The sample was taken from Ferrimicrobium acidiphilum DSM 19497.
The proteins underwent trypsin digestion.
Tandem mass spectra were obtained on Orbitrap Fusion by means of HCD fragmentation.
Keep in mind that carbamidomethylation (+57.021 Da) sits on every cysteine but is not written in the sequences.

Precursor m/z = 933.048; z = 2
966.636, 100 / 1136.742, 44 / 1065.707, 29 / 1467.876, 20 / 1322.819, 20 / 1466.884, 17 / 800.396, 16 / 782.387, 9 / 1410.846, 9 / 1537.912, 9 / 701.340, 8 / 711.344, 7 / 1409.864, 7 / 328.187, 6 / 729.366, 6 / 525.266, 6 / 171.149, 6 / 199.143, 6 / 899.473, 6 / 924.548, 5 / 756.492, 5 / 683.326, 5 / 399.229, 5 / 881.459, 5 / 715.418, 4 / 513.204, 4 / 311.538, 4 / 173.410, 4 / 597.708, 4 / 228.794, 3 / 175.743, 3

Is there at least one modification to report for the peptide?
Modifications to report: none.

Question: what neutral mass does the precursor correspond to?
1864.081 Da, i.e. (m/z − 1.00728) × 2.

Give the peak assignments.
mz,ion
171.149,a2
199.143,b2
328.187,b3
399.229,b4
525.266,b6-H2O
711.344,b7-H2O
729.366,b7
756.492,y6
782.387,b8-H2O
800.396,b8
881.459,b9-H2O
899.473,b9
924.548,precursor-NH3^2+
966.636,y8
1065.707,y9
1136.742,y10
1322.819,y11
1409.864,y12
1466.884,y13
1467.876,y13 M+1
1537.912,y14

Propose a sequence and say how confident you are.
VVEAGSWAVPIILELIR
Estimated probability: 99%
Also possible: none found

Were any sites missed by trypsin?
No.

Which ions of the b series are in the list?
b2, b3, b4, b7, b8 and b9.